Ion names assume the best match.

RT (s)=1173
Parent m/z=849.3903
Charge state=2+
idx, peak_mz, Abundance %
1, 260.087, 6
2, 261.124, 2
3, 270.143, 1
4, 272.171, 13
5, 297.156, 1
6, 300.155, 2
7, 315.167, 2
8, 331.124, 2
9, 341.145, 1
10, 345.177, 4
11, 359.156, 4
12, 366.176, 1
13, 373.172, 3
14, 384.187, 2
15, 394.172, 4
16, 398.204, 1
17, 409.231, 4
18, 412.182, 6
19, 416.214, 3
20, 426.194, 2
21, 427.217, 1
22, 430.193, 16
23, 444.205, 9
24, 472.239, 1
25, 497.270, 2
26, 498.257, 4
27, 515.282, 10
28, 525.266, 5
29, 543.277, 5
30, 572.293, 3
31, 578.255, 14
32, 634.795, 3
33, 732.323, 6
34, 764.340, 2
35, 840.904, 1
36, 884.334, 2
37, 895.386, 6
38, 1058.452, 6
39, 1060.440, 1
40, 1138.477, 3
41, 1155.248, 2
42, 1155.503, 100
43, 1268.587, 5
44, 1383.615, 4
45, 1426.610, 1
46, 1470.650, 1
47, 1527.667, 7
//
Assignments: y8 1155.503 | b5 430.193 | y8(2+) 578.255 | y2 272.171 | a6 515.282 | y12 1527.667 | b5-H2O 412.182 | y5 732.323 | y6 895.386 | y7 1058.452 | GSD internal 260.087 | y9 1268.587 | b6 543.277 | b6-H2O 525.266 | VGSD internal 359.156 | y10 1383.615 | y3 409.231 | y9(2+) 634.795 | GSDI internal 373.172 | y8-NH3 1138.477 | y4 572.293 | y12(2+) 764.340 | PYYC(cam)YH internal 884.334 | PY internal 261.124 | b4 315.167 | b12 1426.610 | y11 1470.650 | b4-H2O 297.156
Sequence: AVGSDIPYYC(cam)YHPR
Certainty: 0.99
Calculated monoisotopic mass: 1696.7668 Da
Precursor mass error: -0.4 ppm
Bond coverage: 11 of 13
Observed mass: 1696.766 Da

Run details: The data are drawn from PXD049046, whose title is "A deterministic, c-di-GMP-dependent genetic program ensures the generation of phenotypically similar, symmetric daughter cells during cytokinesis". The sample derives from Myxococcus xanthus. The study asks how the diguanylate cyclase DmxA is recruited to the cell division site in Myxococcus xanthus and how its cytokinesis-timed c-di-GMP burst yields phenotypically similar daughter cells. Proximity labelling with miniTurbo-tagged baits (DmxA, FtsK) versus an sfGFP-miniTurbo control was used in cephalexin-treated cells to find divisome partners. Experimental condition: material: cells; treatment: biotin 100 µM and cephalexin 35 µg/ml; time: 4 h; medium: 1% CTT liquid medium; extract: streptavidin enrichment of biotinylated proteins, on-bead tryptic digest. Enzymatic digestion was performed using trypsin. Acquisition details: instrument Orbitrap Exploris 480, fragmentation HCD.